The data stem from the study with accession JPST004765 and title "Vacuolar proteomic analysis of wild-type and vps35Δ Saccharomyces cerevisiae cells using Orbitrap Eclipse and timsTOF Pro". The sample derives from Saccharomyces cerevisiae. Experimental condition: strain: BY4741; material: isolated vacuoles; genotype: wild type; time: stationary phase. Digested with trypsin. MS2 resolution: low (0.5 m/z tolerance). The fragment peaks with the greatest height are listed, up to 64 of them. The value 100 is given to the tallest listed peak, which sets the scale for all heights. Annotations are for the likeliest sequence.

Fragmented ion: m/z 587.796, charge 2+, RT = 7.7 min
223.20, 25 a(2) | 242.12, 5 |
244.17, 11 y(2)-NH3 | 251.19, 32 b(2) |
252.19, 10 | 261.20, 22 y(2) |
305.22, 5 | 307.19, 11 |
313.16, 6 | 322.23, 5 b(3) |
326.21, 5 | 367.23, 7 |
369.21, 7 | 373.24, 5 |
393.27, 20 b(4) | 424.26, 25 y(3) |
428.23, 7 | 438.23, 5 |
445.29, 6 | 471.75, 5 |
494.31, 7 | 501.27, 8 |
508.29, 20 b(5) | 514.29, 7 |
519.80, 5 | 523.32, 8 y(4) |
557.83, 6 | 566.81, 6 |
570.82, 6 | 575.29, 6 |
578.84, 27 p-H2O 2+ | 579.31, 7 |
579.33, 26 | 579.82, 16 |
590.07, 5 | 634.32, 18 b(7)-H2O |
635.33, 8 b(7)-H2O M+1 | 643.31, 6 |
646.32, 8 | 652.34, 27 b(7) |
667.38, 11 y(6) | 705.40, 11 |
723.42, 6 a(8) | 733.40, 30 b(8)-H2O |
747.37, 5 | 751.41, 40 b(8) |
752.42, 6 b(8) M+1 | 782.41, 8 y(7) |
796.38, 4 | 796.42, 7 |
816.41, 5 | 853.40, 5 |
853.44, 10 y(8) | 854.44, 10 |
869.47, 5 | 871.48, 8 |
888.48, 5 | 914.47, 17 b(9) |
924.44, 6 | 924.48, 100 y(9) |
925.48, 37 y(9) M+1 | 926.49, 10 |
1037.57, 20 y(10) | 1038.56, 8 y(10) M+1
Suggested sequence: HIAADGSVYNK
Match confidence: 99%
Mods: none
Elemental formula: C51H79N15O17
Share of listed intensity explained: 66%
Bond coverage: 8 of 10
Taxon: Saccharomyces cerevisiae
Neutral mass: 1173.577 Da
Cleavage: one end was not made by the enzyme
Order taken from the database: G6-S7, N10-K11